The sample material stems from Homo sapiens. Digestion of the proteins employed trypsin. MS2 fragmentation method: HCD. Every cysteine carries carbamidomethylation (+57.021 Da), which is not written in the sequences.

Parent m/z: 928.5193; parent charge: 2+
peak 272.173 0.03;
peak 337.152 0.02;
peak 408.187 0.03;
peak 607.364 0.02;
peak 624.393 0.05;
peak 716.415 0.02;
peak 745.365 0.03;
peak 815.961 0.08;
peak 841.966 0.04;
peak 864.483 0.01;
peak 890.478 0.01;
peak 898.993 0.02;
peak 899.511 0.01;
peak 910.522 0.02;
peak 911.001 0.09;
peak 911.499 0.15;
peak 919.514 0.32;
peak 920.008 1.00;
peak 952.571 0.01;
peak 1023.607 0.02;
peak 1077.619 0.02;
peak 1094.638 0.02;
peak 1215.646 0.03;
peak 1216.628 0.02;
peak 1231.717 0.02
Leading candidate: QPGAASLHAASAAVPVRPR
Certainty: 0.99
PTMs: none
Matched intensity: 81%
Backbone bonds with an ion: 9 of 18
Protein match: Cyclin-I2 (CCNI2, Q6ZMN8)
Position in protein: 61-79
Measured neutral mass: 1855.024 Da
Order not fixed by the main ion series: G3-A5, S6-L7, S11-V14, P15-R17, P18-R19
Peak annotations: 272.173 (y2), 337.152 (b4-NH3), 408.187 (b5-NH3), 607.364 (y5-NH3), 624.393 (y5), 716.415 (y14^2), 745.365 (b8-NH3), 815.961 (y17^2), 864.483 (y18^2), 919.514 (p-H2O^2), 920.008 (p-NH3^2), 952.571 (y9), 1023.607 (y10), 1077.619 (y11-NH3), 1094.638 (y11), 1231.717 (y12)